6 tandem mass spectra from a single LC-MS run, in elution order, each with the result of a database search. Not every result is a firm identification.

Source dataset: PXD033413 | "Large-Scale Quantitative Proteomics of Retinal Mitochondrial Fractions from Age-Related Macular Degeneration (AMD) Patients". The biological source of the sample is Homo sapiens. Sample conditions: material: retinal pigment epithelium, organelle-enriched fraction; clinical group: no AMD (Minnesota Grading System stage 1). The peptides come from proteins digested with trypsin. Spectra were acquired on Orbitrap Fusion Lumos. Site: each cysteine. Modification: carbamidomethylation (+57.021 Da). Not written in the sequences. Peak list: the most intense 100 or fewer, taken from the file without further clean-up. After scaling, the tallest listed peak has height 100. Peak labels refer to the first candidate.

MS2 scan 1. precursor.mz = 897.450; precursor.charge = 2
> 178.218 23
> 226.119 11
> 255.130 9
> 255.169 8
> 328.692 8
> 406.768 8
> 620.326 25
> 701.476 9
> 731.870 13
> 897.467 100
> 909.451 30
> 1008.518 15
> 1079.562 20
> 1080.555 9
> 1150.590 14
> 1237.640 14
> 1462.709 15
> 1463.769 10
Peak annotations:
m/z 226.119: int. PQ
m/z 620.326: y5
m/z 731.870: y14++
m/z 909.451: y8
m/z 1008.518: y9
m/z 1079.562: y10
m/z 1150.590: y11
m/z 1237.640: y12
Possible identities:
  LSMPQSAAVSTTPPHNR (confidence 90%)
Elemental formula: C75H124N24O25S
Theoretical neutral mass: 1792.8890 Da
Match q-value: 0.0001
Residues the ladder does not order: L1-M3, P4-Q5, S10-T12, P13-R17

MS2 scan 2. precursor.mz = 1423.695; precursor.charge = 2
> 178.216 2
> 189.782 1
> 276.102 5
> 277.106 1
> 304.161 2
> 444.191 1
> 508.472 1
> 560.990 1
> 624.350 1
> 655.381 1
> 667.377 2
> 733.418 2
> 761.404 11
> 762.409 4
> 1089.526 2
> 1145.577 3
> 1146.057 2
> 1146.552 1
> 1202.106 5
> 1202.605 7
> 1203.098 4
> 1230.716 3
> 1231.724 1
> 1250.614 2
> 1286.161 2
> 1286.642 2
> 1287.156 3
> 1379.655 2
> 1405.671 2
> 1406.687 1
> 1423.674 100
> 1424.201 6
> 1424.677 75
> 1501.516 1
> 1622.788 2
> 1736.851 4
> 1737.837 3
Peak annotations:
m/z 276.102: y2
m/z 277.106: y2 M+1
m/z 444.191: y4
m/z 624.350: b6
m/z 667.377: int. PQSQLL
m/z 761.404: b7
m/z 762.409: b7 M+1
m/z 1145.577: b22++
m/z 1202.106: b23++
m/z 1202.605: b23++ M+1
m/z 1203.098: b23++ M+2
m/z 1250.614: b24++
m/z 1286.161: b25++
m/z 1736.851: b17
Possible identities:
  GLARPEHPPPAPTGQDDPQSQLLPAPC (confidence 90%)
Elemental formula: C123H192N36O40S
Theoretical neutral mass: 2845.3817 Da
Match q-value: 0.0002
Residues the ladder does not order: G1-E6, P8-D17, P18-L22, P26-C27

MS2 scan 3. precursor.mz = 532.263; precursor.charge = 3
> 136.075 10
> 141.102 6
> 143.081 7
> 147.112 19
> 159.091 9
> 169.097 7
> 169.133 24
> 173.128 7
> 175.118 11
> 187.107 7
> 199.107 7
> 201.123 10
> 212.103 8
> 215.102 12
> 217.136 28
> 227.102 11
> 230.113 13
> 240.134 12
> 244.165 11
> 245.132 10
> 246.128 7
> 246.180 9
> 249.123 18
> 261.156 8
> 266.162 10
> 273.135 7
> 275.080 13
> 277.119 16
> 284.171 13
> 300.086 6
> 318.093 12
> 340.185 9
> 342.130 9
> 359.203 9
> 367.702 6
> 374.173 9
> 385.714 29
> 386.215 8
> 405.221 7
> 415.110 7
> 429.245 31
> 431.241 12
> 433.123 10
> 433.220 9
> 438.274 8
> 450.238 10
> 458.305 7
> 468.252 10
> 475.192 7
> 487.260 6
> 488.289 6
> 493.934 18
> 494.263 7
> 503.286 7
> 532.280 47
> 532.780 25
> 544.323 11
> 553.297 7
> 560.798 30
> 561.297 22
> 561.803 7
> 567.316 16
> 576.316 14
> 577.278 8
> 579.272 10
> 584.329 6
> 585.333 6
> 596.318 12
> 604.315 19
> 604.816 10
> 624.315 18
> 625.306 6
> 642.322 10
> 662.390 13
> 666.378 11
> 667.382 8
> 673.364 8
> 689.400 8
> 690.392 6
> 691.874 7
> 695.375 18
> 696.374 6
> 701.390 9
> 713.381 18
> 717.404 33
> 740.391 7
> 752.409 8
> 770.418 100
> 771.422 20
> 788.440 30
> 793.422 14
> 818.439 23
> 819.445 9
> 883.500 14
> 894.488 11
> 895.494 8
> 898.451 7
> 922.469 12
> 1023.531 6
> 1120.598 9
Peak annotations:
m/z 136.075: imm Y
m/z 147.112: y1
m/z 275.080: b2
m/z 438.274: y3
m/z 475.192: b4
m/z 553.297: y4
m/z 560.798: y9++
m/z 561.297: y9++ M+1
m/z 561.803: y9++ M+2
m/z 604.315: y10++
m/z 604.816: y10++ M+1
m/z 666.378: y5
m/z 667.382: y5 M+1
m/z 894.488: y7
m/z 895.494: y7 M+1
m/z 1023.531: y8
m/z 1120.598: y9
Possible identities:
  NCLSPEDIIDKYK (confidence 90%)
Elemental formula: C69H111N17O24S
Theoretical neutral mass: 1593.7709 Da
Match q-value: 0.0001
Residues the ladder does not order: N1-C2, D7-I8, K11-Y12
Probable second peptide in the scan: EKVEVQLPELFHK (3+, m/z 532.63): y2 284.171, y3 431.241, y4 544.323, y5 673.364, b6 713.381, y6 770.418, y7 883.500

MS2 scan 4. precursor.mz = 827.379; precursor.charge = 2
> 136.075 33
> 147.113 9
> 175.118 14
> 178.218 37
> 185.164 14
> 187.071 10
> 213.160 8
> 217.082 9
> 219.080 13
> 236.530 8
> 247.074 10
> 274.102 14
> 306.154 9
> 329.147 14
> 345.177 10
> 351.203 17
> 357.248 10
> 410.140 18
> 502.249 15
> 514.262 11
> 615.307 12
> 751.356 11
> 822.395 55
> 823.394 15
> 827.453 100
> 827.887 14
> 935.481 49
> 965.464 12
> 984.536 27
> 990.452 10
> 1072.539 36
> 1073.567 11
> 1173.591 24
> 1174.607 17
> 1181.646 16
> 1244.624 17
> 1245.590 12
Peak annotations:
m/z 136.075: imm Y
m/z 175.118: y1
m/z 219.080: a2
m/z 247.074: b2
m/z 306.154: y2
m/z 410.140: b3
m/z 751.356: y7
m/z 822.395: y8
m/z 823.394: y8 M+1
m/z 935.481: y9
m/z 990.452: b9
m/z 1072.539: y10
m/z 1173.591: y11
m/z 1244.624: y12
Possible identities:
  DMYATHLASGMLGMR (confidence 99%)
Elemental formula: C69H112N20O21S3
Theoretical neutral mass: 1652.7473 Da
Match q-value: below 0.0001
Residues the ladder does not order: D1-M2, G10-G13

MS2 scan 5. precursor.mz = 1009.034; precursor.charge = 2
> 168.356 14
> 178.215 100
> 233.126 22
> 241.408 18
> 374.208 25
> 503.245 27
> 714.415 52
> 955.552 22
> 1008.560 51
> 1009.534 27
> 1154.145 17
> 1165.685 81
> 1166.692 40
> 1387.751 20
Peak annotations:
m/z 374.208: int. PYL
m/z 714.415: y6
m/z 955.552: y9
m/z 1165.685: y11
m/z 1166.692: y11 M+1
Possible identities:
  DSFPYLEPLGAIPDVQKK (confidence 60%)
  anything else (confidence 40%)

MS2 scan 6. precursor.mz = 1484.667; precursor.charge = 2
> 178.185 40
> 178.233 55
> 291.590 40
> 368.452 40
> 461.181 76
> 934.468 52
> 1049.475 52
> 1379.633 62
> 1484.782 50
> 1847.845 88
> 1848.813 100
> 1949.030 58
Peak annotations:
m/z 461.181: b4
m/z 934.468: y7
m/z 1049.475: y8
m/z 1379.633: y11
m/z 1847.845: y15
Possible identities:
  NMNTLYPDATPEELQAMDNVCIICR (confidence 60%)
  anything else (confidence 40%)